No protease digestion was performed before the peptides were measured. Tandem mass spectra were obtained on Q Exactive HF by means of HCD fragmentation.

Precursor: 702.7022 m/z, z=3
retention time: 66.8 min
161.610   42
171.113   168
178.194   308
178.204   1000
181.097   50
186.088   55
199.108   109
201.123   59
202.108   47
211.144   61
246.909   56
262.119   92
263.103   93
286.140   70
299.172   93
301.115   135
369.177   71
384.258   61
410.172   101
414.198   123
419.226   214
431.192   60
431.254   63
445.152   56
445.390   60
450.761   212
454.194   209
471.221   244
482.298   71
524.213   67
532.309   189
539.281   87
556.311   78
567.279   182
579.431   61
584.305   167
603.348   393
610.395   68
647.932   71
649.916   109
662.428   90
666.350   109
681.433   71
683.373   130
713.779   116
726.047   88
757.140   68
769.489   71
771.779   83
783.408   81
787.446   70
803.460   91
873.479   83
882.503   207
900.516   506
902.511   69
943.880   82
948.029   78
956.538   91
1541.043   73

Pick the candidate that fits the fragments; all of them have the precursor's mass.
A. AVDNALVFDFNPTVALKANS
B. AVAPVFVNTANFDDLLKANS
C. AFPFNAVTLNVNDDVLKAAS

A, AVDNALVFDFNPTVALKANS. Ion matches (b and y): 11 for A, 3 for B and 0 for C.

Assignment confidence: 99%
What each peak is:
mz,ion
900.52,y9
603.35,y6
471.22,b5
419.23,y4
450.76,y9(2+)
454.19,b5-NH3
882.50,y9-H2O
532.31,y5
567.28,b6-NH3
171.11,b2
584.31,b6
301.12,internal-DNA
683.37,b7
414.20,internal-DNAL
199.11,internal-PT
666.35,b7-NH3
410.17,internal-FDF
299.17,internal-NAL
263.10,internal-FD
262.12,internal-FN
803.46,y8
556.31,a6
482.30,internal-PTVAL
286.14,b3
610.40,internal-PTVALK
524.21,internal-FDFN
384.26,internal-ALKA
201.12,internal-TV
186.09,internal-NA
181.10,internal-PT-H2O